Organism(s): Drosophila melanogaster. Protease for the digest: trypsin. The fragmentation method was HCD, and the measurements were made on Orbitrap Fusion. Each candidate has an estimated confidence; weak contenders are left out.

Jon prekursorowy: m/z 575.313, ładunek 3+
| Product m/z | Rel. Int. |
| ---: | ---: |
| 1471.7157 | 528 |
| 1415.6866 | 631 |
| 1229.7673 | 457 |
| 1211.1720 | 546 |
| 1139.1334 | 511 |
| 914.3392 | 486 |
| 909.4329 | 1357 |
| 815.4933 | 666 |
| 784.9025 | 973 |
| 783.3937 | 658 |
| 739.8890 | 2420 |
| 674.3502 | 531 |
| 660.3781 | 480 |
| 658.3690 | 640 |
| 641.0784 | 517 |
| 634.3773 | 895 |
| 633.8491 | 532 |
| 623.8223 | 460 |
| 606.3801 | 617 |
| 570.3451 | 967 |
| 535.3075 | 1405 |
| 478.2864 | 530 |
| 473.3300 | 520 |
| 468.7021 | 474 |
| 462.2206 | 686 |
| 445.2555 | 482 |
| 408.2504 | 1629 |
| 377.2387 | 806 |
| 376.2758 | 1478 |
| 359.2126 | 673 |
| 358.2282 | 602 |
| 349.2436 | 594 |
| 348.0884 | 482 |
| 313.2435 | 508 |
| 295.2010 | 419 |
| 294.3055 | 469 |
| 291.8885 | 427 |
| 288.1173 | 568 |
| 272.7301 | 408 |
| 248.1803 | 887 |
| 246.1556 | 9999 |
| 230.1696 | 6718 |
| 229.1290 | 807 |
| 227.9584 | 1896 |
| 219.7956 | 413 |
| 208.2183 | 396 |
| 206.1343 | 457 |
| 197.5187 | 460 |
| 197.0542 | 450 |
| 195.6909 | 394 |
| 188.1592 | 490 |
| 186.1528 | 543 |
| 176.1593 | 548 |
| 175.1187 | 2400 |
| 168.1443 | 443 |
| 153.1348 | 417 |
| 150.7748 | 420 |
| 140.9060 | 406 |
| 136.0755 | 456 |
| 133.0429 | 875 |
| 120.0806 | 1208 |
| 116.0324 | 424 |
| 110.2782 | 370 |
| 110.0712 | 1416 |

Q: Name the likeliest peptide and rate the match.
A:
  [+229.1629]-FTGVC[+57.0215]DK[+229.1629]PDAR (99%)

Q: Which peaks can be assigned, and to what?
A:
175.1187	y1 +R
246.1556	y2 +A
815.4933	y5 +K[+229.1629]PD
408.2504	y5 2+
623.8223	y9 2+
674.3502	y10 2+ +T
377.2387	b1 +[+229.1629]-F
478.2864	b2 +T
535.3075	b3 +G
634.3773	b4 +V
909.4329	b6 +C[+57.0215]D
633.8491	b7 2+ +K[+229.1629]
739.8890	b9 2+ +PD
229.1290	y2-NH3
349.2436	a1
606.3801	a4
570.3451	int. DK[+229.1629]P
120.0806	imm(F)
133.0429	imm(C(cam))
230.1696	tag ion

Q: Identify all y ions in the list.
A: y1, y2, y5, y9 and y10.

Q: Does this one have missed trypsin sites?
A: Count: 0.